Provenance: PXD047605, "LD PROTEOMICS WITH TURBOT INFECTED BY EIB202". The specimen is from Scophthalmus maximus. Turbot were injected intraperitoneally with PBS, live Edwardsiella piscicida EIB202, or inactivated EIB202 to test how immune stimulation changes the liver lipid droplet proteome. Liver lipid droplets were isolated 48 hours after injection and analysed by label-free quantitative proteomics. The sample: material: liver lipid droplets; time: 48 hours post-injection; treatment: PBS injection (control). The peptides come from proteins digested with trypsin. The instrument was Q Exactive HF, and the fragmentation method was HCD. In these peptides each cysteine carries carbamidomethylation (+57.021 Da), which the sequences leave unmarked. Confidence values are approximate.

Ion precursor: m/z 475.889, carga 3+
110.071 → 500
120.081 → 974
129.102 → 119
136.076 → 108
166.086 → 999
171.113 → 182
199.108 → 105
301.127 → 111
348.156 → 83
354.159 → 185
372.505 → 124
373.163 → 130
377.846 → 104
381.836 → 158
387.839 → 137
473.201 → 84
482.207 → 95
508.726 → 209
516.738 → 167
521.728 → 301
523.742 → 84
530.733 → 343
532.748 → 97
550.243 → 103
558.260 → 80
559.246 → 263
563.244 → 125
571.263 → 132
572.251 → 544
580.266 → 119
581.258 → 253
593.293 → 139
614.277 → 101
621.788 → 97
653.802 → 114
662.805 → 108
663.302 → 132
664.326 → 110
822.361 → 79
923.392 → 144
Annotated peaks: 166.086 -> y1 +F; 532.748 -> y9²⁺; 614.277 -> y10²⁺ +Y; 662.805 -> y11²⁺ +P; 199.108 -> b2 +TP; 923.392 -> b8; 530.733 -> b9²⁺ +H; 581.258 -> b10²⁺ +T; 523.742 -> y9-H2O²⁺; 653.802 -> y11-H2O²⁺; 521.728 -> b9-H2O²⁺; 572.251 -> b10-H2O²⁺; 621.788 -> b11-H2O²⁺; 171.113 -> a2; 301.127 -> YH internal; 110.071 -> immonium H; 120.081 -> immonium F; 136.076 -> immonium Y; 663.302 -> y11²⁺+i
Putative IDs:
  TPYHETGHHTVF | 99%
Molecular formula: C65H88N18O19; Explained intensity: 66%